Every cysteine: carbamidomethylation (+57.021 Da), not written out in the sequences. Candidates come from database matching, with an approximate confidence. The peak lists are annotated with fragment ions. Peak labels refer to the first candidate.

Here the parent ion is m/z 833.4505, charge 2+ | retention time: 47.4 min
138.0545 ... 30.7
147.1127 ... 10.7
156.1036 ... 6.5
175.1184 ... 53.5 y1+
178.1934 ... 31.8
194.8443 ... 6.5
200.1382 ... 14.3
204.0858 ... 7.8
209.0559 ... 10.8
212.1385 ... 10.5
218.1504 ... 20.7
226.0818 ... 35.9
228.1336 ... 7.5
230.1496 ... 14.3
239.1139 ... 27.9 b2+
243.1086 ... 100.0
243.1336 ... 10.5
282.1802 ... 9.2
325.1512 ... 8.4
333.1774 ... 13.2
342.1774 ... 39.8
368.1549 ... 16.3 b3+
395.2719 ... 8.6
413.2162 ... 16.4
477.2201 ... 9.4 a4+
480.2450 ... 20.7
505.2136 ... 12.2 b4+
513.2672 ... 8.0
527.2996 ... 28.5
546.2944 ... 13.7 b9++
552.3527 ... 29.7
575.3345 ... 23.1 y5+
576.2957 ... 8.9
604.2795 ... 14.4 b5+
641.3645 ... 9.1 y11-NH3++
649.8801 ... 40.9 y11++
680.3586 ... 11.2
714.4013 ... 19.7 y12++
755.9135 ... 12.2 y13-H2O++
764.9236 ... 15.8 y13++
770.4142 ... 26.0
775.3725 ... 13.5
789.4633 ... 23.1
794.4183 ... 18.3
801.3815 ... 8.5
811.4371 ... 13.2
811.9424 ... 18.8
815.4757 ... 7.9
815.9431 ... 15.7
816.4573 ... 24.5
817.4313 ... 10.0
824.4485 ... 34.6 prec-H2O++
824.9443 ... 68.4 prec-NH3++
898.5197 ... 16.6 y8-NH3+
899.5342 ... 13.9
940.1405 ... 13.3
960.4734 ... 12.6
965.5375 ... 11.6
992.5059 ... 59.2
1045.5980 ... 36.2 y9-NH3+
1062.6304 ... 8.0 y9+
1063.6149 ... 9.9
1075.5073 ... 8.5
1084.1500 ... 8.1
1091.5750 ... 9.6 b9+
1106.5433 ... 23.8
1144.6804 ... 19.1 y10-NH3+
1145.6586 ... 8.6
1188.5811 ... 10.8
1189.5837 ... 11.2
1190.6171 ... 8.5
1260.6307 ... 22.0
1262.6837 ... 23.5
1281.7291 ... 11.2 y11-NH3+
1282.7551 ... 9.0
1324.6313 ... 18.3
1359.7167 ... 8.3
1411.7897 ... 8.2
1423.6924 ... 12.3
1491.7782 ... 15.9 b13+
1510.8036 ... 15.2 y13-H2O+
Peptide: HTEHVFALRPVGFR, probability 99%
Formula: C77H116N24O18; Calculated mass: 1664.8899 Da; Mass error: -2.1 ppm; Explained intensity: 33%; Cleavages seen: 7 of 13; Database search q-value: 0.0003; Order not shown by the fragments: F6-R9, P10-F13

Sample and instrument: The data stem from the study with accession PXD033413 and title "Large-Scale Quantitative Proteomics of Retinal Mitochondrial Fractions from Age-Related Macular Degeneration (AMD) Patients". The sample material stems from Homo sapiens. Recorded for this sample: material: retinal pigment epithelium, organelle-enriched fraction; clinical group: early AMD (Minnesota Grading System stage 2). Cleaved with trypsin. Tandem mass spectra were obtained on Orbitrap Fusion Lumos.